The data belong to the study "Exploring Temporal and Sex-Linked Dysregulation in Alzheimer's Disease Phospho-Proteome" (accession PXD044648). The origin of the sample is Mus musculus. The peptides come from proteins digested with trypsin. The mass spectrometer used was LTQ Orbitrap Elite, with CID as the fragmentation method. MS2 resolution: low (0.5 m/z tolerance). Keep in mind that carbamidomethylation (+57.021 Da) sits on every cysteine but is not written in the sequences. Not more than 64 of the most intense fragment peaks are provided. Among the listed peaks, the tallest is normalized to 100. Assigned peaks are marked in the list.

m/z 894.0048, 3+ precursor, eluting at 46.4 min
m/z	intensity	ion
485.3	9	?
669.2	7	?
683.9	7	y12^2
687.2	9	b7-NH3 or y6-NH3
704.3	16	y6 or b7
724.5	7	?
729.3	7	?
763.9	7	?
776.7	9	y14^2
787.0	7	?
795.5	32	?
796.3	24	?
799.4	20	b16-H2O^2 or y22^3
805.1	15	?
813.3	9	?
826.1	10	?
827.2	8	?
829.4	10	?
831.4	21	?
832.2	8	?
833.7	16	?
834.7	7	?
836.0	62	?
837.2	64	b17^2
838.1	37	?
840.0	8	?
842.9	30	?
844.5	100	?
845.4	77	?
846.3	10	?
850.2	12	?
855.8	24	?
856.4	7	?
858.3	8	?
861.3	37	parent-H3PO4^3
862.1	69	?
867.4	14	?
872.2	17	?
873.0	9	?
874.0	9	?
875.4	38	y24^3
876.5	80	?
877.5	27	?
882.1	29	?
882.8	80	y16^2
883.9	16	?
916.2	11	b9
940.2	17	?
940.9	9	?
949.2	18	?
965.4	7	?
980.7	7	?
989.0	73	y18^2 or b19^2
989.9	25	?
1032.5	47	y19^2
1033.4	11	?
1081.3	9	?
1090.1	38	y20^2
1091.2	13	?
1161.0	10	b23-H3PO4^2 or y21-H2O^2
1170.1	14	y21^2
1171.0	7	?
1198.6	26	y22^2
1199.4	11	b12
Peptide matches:
1. GLNGCDSPDPDADDSVGHS[Phospho]PESEDK	0.50
2. GLNGCDSPDPDADDS[Phospho]VGHSPESEDK	0.25
3. GLNGCDSPDPDADDSVGHSPES[Phospho]EDK	0.25
Protein: Myocyte-specific enhancer factor 2C (Mef2c, Q8CFN5)
Neutral mass: 2678.993 Da